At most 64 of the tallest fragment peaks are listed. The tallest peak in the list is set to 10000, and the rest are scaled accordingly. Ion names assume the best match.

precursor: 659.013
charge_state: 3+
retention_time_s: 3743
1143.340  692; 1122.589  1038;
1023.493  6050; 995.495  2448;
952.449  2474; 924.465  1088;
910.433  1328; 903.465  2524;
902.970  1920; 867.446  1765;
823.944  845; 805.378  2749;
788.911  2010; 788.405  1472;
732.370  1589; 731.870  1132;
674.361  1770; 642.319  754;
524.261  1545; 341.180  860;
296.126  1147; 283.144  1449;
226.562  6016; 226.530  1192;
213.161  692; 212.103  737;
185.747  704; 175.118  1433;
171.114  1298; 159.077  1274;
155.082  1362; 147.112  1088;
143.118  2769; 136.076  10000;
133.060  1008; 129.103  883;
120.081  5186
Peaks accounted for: [(175.118, "y_1"), (674.361, "y_12^2+"), (731.870, "y_13^2+"), (788.405, "y_14^2+"), (823.944, "y_15^2+"), (867.446, "y_16^2+"), (902.970, "y_17^2+"), (171.114, "b_2"), (143.118, "a_2"), (120.081, "imm. F"), (732.370, "y_13^2+ M+1"), (788.911, "y_14^2+ M+1"), (903.465, "y_17^2+ M+1")]
Best hit: GIASALDASPRPFTLSSER (0.90)
PTMs: none
Chemical formula: C85H139N25O29
Stretches of unproven order: G1-I2, A8-E18

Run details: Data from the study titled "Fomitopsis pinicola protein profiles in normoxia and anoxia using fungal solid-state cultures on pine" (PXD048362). Organism of origin: Fomitopsis pinicola. The peptides come from proteins digested with trypsin. The mass spectrometer was Orbitrap Exploris 480.